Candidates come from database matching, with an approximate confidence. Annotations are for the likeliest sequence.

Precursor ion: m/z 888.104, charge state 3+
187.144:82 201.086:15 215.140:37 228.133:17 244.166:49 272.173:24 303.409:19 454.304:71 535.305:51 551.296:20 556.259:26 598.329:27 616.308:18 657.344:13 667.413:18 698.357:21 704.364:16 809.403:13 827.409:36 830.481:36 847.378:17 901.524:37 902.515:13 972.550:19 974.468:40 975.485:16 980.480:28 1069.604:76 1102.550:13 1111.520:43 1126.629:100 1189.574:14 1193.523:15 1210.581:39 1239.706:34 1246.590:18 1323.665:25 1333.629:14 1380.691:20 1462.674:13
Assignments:
- y7, 974.468
- y6, 827.409
- y5, 698.357
- y4, 551.296
- y10, 1246.590
- b2, 201.086
- y11, 1333.629
- y9, 1189.574
- y12, 1462.674
- y8, 1102.550
- y6-H2O, 809.403
- b6, 657.344
Top candidate: AEITELSTILEESGSQFEFTQFR
P(correct): 0.99
Molecular formula: C118H180N28O42; Backbone bonds with an ion: 11 of 22; Source protein: Breast cancer type 2 susceptibility protein (BRCA2, P51587); Residues: 1109-1131; Protein's organism: Homo sapiens; Precursor neutral mass: 2661.290 Da

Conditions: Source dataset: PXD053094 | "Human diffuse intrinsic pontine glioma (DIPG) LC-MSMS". Material from Homo sapiens was analysed. Conditions of this sample: material: anti-Flag immunoprecipitate from whole-cell lysate; extract: Flag affinity pull-down, SDS-PAGE gel bands. Digested with trypsin. Fragmentation was carried out by HCD, with Q Exactive HF as the instrument.